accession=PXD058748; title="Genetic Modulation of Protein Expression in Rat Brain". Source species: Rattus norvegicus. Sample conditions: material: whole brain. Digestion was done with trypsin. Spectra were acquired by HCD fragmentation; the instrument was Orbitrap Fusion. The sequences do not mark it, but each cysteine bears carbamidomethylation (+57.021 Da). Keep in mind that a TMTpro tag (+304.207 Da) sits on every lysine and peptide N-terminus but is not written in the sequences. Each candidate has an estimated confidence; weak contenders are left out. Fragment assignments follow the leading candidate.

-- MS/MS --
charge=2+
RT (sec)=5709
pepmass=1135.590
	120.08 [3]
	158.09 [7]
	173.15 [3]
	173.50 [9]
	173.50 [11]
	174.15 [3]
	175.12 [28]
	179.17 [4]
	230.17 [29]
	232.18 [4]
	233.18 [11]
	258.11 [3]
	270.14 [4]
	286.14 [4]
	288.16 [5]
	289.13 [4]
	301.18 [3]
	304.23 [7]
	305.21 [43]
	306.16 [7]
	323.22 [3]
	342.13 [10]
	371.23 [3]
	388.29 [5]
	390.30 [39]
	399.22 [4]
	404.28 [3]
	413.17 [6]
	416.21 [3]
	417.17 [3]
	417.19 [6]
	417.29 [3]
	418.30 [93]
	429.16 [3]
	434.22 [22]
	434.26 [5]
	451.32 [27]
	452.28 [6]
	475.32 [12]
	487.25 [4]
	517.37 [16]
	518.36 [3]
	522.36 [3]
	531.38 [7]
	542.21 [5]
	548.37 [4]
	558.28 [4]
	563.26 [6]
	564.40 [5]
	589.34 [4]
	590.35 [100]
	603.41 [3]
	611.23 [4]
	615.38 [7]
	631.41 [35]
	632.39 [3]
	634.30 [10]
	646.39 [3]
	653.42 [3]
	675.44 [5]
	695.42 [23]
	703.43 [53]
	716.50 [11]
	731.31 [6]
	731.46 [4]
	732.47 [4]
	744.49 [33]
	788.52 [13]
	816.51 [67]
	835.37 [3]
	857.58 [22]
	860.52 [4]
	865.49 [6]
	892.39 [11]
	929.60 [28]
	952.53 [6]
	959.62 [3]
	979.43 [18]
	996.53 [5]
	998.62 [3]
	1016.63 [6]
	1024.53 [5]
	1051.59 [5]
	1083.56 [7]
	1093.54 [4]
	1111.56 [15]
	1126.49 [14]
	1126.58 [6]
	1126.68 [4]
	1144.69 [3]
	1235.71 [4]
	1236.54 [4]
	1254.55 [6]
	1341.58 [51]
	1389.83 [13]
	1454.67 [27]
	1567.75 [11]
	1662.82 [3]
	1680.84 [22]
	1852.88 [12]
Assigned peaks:
- 590.35: b3
- 418.30: b1
- 816.51: b5
- 703.43: b4
- 1341.58: y12
- 305.21: tag ion
- 390.30: a1
- 175.12: y1
- 929.60: b6
- 1454.67: y13
- 434.22: y3
- 1680.84: y15
- 979.43: y9
- 1126.49: y10
- 788.52: a5
- 475.32: b2
- 1852.88: y17
- 892.39: y8
- 1567.75: y14
- 634.30: y5
- 158.09: y1-NH3
- 306.16: y2
- 731.31: y6-NH3
- 417.19: y3-NH3
- 1126.58: prec-H2O++
- 563.26: y4
- 1016.63: b7
- 1254.55: y11
- 675.44: a4
- 289.13: y2-NH3
- 1236.54: y11-H2O
- 399.22: int. GDLL
- 286.14: int. GDL
- 1126.68: b8-H2O
- 1144.69: b8
- 416.21: y3-H2O
- 258.11: int. EQ
- 835.37: y7
- 998.62: b7-H2O
- 120.08: imm(F)
- 1662.82: y15-H2O
Proposed peptide: LGDLLISQFSGSNAEQMR - 99%
Modifications: only the fixed ones
Elemental formula: C91[13C]7H161N25[15N]2O32S
Calculated mass: 2269.1697 Da
Explained intensity: 63%
Backbone bonds with an ion: 16 of 17
Precursor neutral mass: 2269.165 Da
Order not fixed by the main ion series: S12-N13